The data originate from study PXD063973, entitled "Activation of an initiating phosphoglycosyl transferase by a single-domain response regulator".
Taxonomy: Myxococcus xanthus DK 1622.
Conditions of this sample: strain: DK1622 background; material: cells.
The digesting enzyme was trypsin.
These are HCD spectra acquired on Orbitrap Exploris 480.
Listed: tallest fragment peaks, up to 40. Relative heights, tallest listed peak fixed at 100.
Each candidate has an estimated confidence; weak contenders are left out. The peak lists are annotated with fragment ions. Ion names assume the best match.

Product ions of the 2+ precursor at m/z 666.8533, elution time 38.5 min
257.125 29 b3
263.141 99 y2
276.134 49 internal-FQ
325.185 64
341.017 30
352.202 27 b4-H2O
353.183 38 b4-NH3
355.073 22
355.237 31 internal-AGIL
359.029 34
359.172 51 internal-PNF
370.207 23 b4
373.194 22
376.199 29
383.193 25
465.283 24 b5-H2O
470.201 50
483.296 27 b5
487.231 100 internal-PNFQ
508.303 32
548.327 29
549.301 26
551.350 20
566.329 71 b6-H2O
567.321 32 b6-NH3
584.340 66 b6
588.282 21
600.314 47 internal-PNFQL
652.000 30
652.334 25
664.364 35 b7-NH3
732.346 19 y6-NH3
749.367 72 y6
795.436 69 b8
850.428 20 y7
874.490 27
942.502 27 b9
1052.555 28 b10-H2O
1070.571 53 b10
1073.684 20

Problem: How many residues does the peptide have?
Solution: It has 12 residues.

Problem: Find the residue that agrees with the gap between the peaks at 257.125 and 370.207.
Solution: The separation is 113.082, consistent with leucine or isoleucine (L/I) at residue mass 113.084.

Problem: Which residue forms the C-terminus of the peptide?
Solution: The residue is methionine (M).

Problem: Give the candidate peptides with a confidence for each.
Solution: QAGILTPNFQLM - firm